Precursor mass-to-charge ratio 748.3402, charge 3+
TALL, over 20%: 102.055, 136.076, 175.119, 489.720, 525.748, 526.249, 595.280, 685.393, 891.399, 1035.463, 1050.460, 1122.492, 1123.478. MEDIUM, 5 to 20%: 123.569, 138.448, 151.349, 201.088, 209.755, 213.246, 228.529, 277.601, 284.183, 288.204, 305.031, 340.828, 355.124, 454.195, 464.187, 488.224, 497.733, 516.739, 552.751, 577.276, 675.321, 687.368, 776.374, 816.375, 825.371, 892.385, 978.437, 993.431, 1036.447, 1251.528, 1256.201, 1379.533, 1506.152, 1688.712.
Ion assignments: y1 +R (175.12) | y2 +I (288.20) | y5 +EEE (675.32) | y6 +T (776.37) | y7 +N[Deamidated] (891.40) | y8 +S (978.44) | y8++ (489.72) | y9 +G (1035.46) | y10 +S (1122.49) | b5 (595.28) | b10++ (525.75) | b4-H2O (464.19) | b5-H2O (577.28) | b9-H2O++ (488.22) | b10-H2O++ (516.74) | b11-NH3++ (552.75) | a1 (102.06) | int. AE (201.09)
Sequence: ESQHIPTAEGASGSN[Deamidated]TEEEIR
Estimated probability: 99%
Not ruled out: none close
Formula: C90H143N27O40
Calculated mass: 2241.9986 Da
Precursor error: +0.1 ppm
Matched intensity: 49%
Backbone bonds with an ion: 10 of 20
Precursor neutral mass: 2241.999 Da

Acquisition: Organism of origin: Homo sapiens. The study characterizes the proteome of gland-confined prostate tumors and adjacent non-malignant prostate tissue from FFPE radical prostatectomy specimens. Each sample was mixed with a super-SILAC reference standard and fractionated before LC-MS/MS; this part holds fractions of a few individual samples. Sample conditions: material: FFPE prostate tissue; method: super-SILAC spike-in, SAX fractionation, Q Exactive. Enzymatic digestion was performed using trypsin. Ions fragmented via HCD.